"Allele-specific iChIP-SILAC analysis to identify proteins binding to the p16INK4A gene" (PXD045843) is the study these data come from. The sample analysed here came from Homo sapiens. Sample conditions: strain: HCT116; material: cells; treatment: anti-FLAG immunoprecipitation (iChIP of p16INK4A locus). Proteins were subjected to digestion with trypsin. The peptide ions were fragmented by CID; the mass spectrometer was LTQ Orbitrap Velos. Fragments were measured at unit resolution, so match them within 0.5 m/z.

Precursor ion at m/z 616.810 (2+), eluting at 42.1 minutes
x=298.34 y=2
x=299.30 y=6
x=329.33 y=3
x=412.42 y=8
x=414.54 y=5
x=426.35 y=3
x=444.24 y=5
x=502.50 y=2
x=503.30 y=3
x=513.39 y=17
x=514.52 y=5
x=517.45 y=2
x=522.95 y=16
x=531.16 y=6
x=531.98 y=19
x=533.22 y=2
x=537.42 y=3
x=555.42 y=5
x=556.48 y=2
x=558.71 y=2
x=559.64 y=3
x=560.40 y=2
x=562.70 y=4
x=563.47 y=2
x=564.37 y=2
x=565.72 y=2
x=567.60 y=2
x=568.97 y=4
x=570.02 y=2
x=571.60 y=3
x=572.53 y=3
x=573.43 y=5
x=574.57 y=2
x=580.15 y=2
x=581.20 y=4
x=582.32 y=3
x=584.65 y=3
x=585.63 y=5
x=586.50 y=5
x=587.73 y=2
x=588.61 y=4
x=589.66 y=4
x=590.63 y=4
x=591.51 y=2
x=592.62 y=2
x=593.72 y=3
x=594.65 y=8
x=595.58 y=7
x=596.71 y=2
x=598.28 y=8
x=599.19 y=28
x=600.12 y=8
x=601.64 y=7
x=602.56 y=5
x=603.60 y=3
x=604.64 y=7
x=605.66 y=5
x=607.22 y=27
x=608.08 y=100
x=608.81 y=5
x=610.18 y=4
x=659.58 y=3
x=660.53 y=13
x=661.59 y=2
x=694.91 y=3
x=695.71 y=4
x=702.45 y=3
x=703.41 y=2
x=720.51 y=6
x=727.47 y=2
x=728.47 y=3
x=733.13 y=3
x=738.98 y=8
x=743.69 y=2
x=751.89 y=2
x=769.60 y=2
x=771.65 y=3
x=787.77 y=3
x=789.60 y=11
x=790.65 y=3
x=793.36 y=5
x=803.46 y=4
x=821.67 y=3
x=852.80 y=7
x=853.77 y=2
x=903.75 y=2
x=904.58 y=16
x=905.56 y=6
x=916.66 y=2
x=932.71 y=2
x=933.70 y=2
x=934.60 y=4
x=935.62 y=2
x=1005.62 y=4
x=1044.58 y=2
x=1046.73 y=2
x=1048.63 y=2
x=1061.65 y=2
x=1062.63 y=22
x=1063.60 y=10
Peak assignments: 299.30 [y2+ +NR(+10.01)]; 412.42 [y3+ +L]; 513.39 [y4+ +T]; 660.53 [y5+ +F]; 789.60 [y6+ +E]; 904.58 [y7+ +D]; 1005.62 [y8+ +T]; 1062.63 [y9+ +G]; 531.98 [y9++]; 329.33 [b4+]; 573.43 [b6+ +DE]; 720.51 [b7+ +F]; 934.60 [b9+ +TL]; 1048.63 [b10+ +N]; 522.95 [y9-H2O++]; 426.35 [b5-H2O+]; 555.42 [b6-H2O+]; 702.45 [b7-H2O+]; 803.46 [b8-H2O+]; 916.66 [b9-H2O+]; 608.08 [prec-H2O++]; 514.52 [y4+ iso1]; 556.48 [b6-H2O+ iso1]; 574.57 [b6+ iso1]; 661.59 [y5+ iso1]; 790.65 [y6+ iso1]; 905.56 [y7+ iso1]; 935.62 [b9+ iso1]; 1063.60 [y9+ iso1]
Leading candidate: GIGTDEFTLNR(+10.01) (99%)
Modified residues: a heavy SILAC label on R11
Formula: C46[13C]6H83N11[15N]4O19
Matched intensity: 50%
From protein: Annexin A3 (ANXA3, P12429)
Protein positions: 264-274